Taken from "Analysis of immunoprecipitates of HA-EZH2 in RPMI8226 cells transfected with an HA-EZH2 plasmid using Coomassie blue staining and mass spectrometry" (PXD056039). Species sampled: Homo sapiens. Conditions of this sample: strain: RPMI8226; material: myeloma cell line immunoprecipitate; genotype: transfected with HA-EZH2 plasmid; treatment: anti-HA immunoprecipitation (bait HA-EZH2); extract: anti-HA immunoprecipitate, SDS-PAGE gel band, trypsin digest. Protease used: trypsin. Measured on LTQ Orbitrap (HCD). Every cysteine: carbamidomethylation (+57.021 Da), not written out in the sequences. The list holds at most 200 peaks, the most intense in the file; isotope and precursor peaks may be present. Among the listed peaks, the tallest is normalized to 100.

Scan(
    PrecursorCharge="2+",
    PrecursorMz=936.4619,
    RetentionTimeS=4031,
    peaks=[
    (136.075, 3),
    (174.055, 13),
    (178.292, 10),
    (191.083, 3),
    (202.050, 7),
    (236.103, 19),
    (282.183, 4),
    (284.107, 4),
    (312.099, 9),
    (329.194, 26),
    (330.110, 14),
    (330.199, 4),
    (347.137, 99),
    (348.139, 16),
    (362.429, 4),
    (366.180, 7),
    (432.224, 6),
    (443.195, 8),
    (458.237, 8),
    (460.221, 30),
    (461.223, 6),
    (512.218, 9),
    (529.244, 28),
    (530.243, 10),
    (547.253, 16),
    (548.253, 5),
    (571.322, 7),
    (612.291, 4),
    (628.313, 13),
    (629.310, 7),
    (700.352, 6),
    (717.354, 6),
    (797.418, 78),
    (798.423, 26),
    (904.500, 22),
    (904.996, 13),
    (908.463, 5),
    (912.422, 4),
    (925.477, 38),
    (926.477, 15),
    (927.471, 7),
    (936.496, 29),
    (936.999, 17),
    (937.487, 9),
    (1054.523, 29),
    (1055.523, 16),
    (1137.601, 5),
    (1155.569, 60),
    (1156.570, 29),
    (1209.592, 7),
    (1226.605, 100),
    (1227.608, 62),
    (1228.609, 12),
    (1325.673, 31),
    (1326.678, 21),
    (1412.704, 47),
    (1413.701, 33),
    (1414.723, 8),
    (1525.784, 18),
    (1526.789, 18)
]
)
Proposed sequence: W(diox)QLSVATEQPELEGPR, probability 0.90
Modifications: dioxidation on W1 | Chemical formula: C81H126N22O29 | Matched intensity: 80% | Bond coverage: 11 of 15 | Species: Homo sapiens
Peaks accounted for: y3 at 329.194, y4 at 458.237, y5 at 571.322, y7 at 797.418, y8 at 925.477, y9 at 1054.523, y10 at 1155.569, y11 at 1226.605, y12 at 1325.673, y13 at 1412.704, y14 at 1525.784, b2 at 347.137, b3 at 460.221, b4 at 547.253, b6 at 717.354, b2-17 at 330.110, b3-17 at 443.195, b4-18 at 529.244, b5-18 at 628.313, a1 at 191.083, a3 at 432.224, y3+i at 330.199, b2+i at 348.139, b3+i at 461.223, b4-18+i at 530.243, b4+i at 548.253, y7+i at 798.423, y8+i at 926.477, y9+i at 1055.523, y10+i at 1156.570, y11+i at 1227.608, y11+2i at 1228.609, y12+i at 1326.678, y13+i at 1413.701, y14+i at 1526.789